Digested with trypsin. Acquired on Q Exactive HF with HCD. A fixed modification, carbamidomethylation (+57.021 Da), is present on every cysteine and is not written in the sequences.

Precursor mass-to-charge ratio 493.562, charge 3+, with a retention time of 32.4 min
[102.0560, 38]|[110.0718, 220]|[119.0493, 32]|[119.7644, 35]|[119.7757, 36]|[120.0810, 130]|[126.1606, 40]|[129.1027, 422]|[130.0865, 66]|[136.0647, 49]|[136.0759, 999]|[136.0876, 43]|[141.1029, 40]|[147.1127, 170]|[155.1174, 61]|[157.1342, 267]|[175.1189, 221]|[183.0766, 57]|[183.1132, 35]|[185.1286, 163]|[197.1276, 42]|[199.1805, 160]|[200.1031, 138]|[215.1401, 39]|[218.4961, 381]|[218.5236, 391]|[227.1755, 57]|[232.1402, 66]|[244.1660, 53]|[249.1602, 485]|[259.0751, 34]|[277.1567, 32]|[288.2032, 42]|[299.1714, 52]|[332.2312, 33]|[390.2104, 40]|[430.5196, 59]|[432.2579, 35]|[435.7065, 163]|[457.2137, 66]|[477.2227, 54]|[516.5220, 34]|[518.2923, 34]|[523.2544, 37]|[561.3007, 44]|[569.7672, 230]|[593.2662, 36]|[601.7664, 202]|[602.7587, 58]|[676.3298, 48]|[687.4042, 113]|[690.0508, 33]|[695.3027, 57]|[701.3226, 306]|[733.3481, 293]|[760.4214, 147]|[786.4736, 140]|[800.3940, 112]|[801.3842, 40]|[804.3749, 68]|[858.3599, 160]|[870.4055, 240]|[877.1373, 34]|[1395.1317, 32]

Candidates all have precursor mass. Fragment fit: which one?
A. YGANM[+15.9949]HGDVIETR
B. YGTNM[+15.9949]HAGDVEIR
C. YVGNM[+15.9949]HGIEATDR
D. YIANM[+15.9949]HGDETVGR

YIANM[+15.9949]HGDETVGR, listed as D.

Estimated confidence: 99%
Ion assignments: 175.12 = y1, 232.14 = y2, 432.26 = y4, 561.30 = y5, 676.33 = y6, 733.35 = y7, 870.41 = y8, 435.71 = y8++, 601.77 = y11++, 277.16 = b2, 569.77 = y11-CH4SO++, 249.16 = a2, 299.17 = int(IAN), 102.06 = immonium E, 110.07 = immonium H, 136.08 = immonium Y